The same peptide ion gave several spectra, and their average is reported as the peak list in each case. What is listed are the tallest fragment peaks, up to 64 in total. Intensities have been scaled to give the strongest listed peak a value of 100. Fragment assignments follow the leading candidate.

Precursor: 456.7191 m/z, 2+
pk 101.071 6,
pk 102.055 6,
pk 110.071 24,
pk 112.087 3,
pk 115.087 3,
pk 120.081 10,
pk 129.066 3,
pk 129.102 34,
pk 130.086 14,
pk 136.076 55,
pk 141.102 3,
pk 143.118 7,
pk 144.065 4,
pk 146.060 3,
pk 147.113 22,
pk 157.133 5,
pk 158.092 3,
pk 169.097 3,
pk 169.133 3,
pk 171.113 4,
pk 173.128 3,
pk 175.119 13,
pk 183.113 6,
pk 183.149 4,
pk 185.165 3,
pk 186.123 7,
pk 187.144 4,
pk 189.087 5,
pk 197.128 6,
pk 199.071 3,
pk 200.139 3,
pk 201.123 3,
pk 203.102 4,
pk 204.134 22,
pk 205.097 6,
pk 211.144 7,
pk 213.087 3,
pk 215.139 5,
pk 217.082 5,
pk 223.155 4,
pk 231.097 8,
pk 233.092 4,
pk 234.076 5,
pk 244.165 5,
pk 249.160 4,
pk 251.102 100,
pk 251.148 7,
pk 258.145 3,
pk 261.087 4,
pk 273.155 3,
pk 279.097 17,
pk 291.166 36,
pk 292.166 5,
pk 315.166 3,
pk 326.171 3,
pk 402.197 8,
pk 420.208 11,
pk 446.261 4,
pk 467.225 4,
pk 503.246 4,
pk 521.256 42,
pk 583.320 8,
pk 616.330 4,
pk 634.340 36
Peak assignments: 147.113 -> y1 +K; 204.134 -> y2 +G; 291.166 -> y3 +S; 420.208 -> y4 +E; 521.256 -> y5 +T; 634.340 -> y6 +I; 279.097 -> b2 +N[Deamidated]Y; 129.102 -> y1-H2O; 130.086 -> y1-NH3; 186.123 -> y2-H2O; 273.155 -> y3-H2O; 402.197 -> y4-H2O; 503.246 -> y5-H2O; 616.330 -> y6-H2O; 261.087 -> b2-H2O; 251.102 -> a2; 187.144 -> IT-CO internal; 189.087 -> ES-CO internal; 197.128 -> IT-H2O internal; 199.071 -> ES-H2O internal; 203.102 -> TE-CO internal; 213.087 -> TE-H2O internal; 215.139 -> IT internal; 217.082 -> ES internal; 231.097 -> TE internal; 102.055 -> E immonium; 136.076 -> Y immonium; 292.166 -> y3 13C
Plausible peptides:
1) N[Deamidated]YITESGK (99%)
Formula: C39H61N9O16
Cleavages seen: 6 of 7
Species: Escherichia coli
Order not fixed by the main ion series: N1-Y2

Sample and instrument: The sample comes from Escherichia coli. For these spectra the fragmentation method was HCD.